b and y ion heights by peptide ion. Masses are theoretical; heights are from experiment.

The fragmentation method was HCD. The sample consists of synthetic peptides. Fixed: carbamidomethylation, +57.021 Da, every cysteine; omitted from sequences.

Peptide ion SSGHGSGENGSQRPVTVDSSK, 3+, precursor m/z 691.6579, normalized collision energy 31
147.1128 <23> [y1] 175.0713 <5> [b2] 234.1448 <21> [y2]
321.1768 <39> [y3] 369.1517 <25> [b4] 426.1732 <13> [b5]
436.2038 <13> [y4] 513.2052 <10> [b6] 535.2722 <4> [y5]
570.2267 <5> [b7] 621.2663 <10> [b13²⁺] 687.8522 <10> [y13²⁺]
699.2693 <5> [b8] 719.3269 <5> [b15²⁺] 769.8508 <8> [b16²⁺]
780.8843 <17> [y15²⁺] 819.3849 <6> [b17²⁺] 824.4003 <25> [y16²⁺]
832.4411 <10> [y8] 852.9110 <100> [y17²⁺] 876.8984 <39> [b18²⁺]
920.4144 <6> [b19²⁺] 921.4404 <9> [y18²⁺] 949.9512 <7> [y19²⁺]

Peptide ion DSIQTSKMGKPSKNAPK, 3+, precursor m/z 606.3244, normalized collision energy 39
147.1128 <61> [y1] 203.0663 <46> [b2] 244.1656 <82> [y2]
315.2027 <21> [y3] 316.1503 <6> [b3] 371.2163 <25> [y7²⁺]
429.2456 <11> [y4] 557.3406 <10> [y5] 593.3423 <7> [y11²⁺]
636.8583 <16> [y12²⁺] 644.3726 <19> [y6] 687.3821 <34> [y13²⁺]
741.4254 <100> [y7] 751.4114 <18> [y14²⁺] 869.5203 <5> [y8]
926.5418 <24> [y9] 1057.5823 <20> [y10]

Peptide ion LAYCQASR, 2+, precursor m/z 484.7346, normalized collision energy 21
175.1190 <2> [y1] 185.1284 <37> [b2] 262.1510 <6> [y2]
311.1423 <2> [y5²⁺] 333.1881 <8> [y3] 348.1918 <7> [b3]
392.6740 <100> [y6²⁺] 428.1925 <10> [y7²⁺] 461.2467 <16> [y4]
508.2224 <3> [b4] 621.2773 <37> [y5] 636.2810 <2> [b5]
707.3181 <2> [b6] 784.3406 <74> [y6] 855.3777 <22> [y7]

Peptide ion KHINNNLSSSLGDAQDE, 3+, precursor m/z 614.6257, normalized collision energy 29
148.0604 <91> [y1] 263.0874 <100> [y2] 266.1612 <7> [b2]
361.1906 <12> [b6²⁺] 379.2452 <10> [b3] 391.1460 <7> [y3]
417.7327 <12> [b7²⁺] 461.2487 <9> [b8²⁺] 462.1831 <3> [y4]
548.2807 <19> [b10²⁺] 604.8228 <9> [b11²⁺] 607.3311 <5> [b5]
633.3335 <10> [b12²⁺] 634.2314 <3> [y6] 690.8469 <64> [b13²⁺]
721.3740 <16> [b6] 726.3655 <33> [b14²⁺] 790.3948 <14> [b15²⁺]
834.4581 <19> [b7] 847.9083 <12> [b16²⁺] 921.4901 <12> [b8]
1008.5221 <7> [b9] 1095.5542 <7> [b10] 1208.6382 <5> [b11]
1265.6597 <3> [b12]